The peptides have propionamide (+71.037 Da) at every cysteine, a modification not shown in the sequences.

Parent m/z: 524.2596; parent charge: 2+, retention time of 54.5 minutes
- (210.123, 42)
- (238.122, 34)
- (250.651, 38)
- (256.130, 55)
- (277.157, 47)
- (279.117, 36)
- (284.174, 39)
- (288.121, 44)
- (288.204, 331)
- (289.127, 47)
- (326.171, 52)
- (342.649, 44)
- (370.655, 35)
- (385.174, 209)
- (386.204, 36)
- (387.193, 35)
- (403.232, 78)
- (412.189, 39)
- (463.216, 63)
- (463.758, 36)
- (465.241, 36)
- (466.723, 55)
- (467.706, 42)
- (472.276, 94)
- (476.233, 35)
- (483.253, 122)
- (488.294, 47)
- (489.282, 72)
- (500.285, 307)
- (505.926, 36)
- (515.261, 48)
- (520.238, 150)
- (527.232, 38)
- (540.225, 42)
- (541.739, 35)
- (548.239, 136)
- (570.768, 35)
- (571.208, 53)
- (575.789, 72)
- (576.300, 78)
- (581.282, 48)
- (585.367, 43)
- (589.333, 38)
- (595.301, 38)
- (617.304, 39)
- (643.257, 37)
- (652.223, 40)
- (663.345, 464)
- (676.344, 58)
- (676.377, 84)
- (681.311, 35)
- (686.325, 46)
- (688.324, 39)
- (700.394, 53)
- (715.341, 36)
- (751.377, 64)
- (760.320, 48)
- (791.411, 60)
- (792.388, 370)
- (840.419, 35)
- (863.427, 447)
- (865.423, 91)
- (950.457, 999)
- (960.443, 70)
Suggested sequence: PSAEYPDLR (prob. 99%)
Mods: none; Chemical formula: C46H70N12O16; Monoisotopic mass: 1046.5033 Da; Explained intensity: 62%; Backbone bonds with an ion: 7 of 8; Protein: Creatine kinase U-type, mitochondrial (CKMT1A, P12532); Measured neutral mass: 1046.505 Da; Cleavage: one end was not made by the enzyme; Residues whose order the peaks leave open: L8-R9
Ion assignments: 238.122 [b3-H2O]; 256.130 [b3]; 288.121 [internal SAE]; 288.204 [y2]; 326.171 [internal PDL]; 385.174 [b4]; 386.204 [y3-NH3]; 403.232 [y3]; 466.723 [y8-H2O²⁺]; 483.253 [y4-NH3]; 500.285 [y4]; 515.261 [prec-H2O²⁺]; 548.239 [b5]; 663.345 [y5]; 760.320 [b7]; 792.388 [y6]; 863.427 [y7]; 950.457 [y8]

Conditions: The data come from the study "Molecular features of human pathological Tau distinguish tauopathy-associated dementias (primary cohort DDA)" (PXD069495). The sample was sourced from Homo sapiens. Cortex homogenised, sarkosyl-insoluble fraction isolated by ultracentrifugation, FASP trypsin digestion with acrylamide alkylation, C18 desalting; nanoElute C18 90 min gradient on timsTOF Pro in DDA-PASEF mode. Recorded for this sample: material: cerebral cortex; clinical group: chronic traumatic encephalopathy; extract: sarkosyl-insoluble fraction. Proteins were subjected to digestion with trypsin. Mass spectrometer: timsTOF Pro.